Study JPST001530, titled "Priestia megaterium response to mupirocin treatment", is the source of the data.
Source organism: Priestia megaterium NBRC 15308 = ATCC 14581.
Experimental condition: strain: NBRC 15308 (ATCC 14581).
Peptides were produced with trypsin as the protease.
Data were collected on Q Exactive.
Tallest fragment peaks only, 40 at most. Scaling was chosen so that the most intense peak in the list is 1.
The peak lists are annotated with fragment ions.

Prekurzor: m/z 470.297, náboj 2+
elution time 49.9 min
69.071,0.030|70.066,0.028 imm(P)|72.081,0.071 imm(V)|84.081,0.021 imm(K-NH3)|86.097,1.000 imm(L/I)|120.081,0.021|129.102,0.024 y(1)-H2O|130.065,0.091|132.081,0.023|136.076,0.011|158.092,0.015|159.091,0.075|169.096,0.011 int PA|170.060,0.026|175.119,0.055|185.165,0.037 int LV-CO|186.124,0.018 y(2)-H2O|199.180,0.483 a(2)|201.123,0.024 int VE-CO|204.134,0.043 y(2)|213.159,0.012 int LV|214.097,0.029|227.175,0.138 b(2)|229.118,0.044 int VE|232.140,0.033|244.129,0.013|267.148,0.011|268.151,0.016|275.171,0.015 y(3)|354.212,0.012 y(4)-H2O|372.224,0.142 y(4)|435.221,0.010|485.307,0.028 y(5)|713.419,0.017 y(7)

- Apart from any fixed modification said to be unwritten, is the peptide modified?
  None to report.

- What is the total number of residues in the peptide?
  9 residues in total.

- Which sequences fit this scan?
  ILVEIPAGK, 99%

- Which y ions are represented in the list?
  y2, y3, y4, y5 and y7.

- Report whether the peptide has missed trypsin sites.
  No missed cleavages.

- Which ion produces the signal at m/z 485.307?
  mz=485.307; ion=y(5); description=the last 5 residues (IPAGK), charge 1+